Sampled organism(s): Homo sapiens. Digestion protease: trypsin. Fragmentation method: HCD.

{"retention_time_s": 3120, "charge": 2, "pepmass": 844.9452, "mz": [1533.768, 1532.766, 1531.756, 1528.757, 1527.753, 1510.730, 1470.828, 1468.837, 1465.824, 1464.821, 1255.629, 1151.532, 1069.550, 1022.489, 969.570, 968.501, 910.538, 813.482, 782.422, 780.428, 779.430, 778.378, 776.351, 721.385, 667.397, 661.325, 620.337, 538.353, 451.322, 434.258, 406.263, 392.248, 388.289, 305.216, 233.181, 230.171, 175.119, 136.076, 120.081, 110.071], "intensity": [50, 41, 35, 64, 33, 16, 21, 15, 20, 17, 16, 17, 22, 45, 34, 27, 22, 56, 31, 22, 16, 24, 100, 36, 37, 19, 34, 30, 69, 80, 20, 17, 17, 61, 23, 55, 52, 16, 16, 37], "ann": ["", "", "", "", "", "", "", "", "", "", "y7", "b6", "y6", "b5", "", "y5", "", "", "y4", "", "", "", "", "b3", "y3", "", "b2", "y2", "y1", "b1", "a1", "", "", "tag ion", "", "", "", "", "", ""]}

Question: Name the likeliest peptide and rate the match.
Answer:
#1 (tmtpro)-EWTWDESK(tmtpro) (prob. 0.99)

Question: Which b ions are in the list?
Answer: b1, b2, b3, b5 and b6.